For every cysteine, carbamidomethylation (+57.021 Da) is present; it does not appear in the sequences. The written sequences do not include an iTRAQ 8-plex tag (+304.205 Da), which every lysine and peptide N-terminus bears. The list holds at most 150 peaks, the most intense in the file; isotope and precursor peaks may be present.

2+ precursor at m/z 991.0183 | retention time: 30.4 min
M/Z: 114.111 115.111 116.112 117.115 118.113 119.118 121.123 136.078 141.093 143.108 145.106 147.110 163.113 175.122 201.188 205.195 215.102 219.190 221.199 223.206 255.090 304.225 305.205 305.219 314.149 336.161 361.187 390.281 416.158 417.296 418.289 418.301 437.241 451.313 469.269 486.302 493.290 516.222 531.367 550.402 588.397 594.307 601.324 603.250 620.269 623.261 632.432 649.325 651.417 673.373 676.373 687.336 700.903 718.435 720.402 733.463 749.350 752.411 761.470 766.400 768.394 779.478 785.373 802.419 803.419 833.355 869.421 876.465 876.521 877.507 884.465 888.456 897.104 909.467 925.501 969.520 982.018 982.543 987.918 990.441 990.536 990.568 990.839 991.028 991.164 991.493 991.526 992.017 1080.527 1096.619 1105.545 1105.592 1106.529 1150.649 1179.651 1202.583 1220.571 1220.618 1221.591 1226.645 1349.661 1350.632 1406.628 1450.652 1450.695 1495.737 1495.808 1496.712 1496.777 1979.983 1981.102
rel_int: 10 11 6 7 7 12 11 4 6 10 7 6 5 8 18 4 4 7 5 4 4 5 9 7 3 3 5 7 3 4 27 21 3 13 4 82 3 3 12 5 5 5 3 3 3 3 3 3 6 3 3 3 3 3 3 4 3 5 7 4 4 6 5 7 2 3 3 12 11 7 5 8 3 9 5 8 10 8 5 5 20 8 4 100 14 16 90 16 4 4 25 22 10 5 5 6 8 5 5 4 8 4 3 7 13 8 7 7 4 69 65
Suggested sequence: ILTEN[Deamidated]GFVSNDPTLR (99%)
Elemental formula: C80[13C]7H141N22[15N]O29; Monoisotopic mass: 1980.0471 Da; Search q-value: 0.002; Residues whose order the peaks leave open: G6-V8, S9-N10, P12-L14
Annotated peaks:
175.122  y1
486.302  y4
601.324  y5
802.419  y7
1105.545  y10
1220.571  y11
1349.661  y12
1450.695  y13
418.301  b1
531.367  b2
632.432  b3
761.470  b4
876.521  b5
1179.651  b8
1495.737  b11
469.269  y4-NH3
785.373  y7-NH3
884.465  y8-NH3
1202.583  y11-H2O
982.018  parent-H2O(2+)
982.543  parent-NH3(2+)
991.028  parent(2+)
114.111  reporter
115.111  reporter
116.112  reporter
117.115  reporter
118.113  reporter
119.118  reporter
803.419  y7 M+1
991.526  parent(2+) M+1
992.017  parent(2+) M+2
1221.591  y11 M+1

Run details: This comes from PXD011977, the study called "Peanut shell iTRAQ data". The sample material stems from Arachis hypogaea. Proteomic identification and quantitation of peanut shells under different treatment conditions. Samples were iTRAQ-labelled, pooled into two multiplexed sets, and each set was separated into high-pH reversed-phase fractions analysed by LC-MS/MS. Sample details: run type: fraction series; material: shell; extract: high-pH reversed-phase peptide fraction; itraq channels: mixed treatment conditions. Enzyme: trypsin. The data come from TripleTOF 5600.